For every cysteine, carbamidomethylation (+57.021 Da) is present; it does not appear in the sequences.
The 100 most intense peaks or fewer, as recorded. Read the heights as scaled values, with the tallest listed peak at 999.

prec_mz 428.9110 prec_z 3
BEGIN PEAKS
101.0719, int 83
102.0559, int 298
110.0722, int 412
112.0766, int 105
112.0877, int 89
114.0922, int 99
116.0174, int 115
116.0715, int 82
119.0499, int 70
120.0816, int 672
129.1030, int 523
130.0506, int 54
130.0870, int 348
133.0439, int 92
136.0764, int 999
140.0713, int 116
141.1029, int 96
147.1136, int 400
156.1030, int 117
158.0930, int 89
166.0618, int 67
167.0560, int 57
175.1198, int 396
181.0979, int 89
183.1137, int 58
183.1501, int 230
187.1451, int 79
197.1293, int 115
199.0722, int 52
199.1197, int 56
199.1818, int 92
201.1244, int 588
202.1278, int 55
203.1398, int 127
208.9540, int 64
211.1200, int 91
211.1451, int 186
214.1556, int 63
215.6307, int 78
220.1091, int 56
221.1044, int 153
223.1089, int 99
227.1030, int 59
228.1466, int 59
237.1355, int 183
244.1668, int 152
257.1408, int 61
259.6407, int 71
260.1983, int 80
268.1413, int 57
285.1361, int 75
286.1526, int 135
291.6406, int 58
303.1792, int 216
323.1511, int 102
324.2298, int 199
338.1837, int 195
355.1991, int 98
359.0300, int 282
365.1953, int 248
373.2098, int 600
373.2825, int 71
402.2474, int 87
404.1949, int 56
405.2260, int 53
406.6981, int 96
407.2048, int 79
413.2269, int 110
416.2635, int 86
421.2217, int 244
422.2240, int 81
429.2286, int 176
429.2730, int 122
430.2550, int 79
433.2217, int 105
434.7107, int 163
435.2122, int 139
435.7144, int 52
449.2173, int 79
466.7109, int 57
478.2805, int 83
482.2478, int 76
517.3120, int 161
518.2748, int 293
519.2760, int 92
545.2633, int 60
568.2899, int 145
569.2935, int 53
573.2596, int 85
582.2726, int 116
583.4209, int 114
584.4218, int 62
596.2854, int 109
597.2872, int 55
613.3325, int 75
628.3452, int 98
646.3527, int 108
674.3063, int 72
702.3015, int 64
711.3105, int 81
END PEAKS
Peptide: ARQGCEPILIK (confidence 90%)
Modifications: only the fixed ones; Chemical formula: C55H97N17O16S; Theoretical neutral mass: 1283.7020 Da; Matched intensity: 19%; Bond coverage: 7 of 10; Protein match: Secreted frizzled-related protein 3 (FRZB, F6WNV3); Protein positions: 115-125; Taxon: Equus caballus; Order not shown by the fragments: A1-R2, Q3-G4, P7-I8
Fragment assignments:
imm. Q: 101.0719
imm. E: 102.0559
imm. R-NH3: 112.0877
y1-H2O: 129.1030
y1-NH3: 130.0870
imm. C(cam): 133.0439
y1: 147.1136
y3++: 187.1451
b2-NH3: 211.1200
b2: 228.1466
y2: 260.1983
y3: 373.2825
b4: 413.2269
a5: 545.2633
b5: 573.2596
y5: 583.4209
y5 iso1: 584.4218
a6: 674.3063
b6: 702.3015

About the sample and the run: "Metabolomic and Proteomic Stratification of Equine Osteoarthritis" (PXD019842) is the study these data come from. Sample species: Equus caballus. The sample: material: synovial fluid; extract: ProteoMiner depleted. The peptides result from digestion with trypsin. Instrument = Q Exactive.